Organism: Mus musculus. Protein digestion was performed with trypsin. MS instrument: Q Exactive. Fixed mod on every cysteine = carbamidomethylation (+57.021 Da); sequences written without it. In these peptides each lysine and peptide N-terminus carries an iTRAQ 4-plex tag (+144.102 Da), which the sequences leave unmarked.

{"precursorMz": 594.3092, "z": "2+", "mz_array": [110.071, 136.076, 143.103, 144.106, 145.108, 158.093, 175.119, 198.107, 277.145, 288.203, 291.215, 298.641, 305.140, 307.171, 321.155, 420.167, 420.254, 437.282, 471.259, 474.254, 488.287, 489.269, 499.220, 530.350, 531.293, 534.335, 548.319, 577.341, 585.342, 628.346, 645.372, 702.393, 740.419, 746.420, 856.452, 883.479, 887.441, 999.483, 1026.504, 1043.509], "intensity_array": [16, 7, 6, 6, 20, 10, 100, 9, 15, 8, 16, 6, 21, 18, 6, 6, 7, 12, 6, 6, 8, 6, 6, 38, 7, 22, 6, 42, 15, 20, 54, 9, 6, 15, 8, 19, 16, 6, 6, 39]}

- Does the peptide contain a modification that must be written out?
  No, nothing to report.

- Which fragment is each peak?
  175.119 → y1 +R
548.319 → y4 +PLY
645.372 → y5 +P
746.420 → y6 +T
883.479 → y7 +H
305.140 → b1 +C
158.093 → y1-17
321.155 → y2-17
531.293 → y4-17
628.346 → y5-17
277.145 → a1
471.259 → internal-PPLY
110.071 → imm. H
136.076 → imm. Y
145.108 → tag ion

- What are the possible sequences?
  1. CHTPPLYR | firm, 99%

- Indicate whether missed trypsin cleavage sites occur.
  None.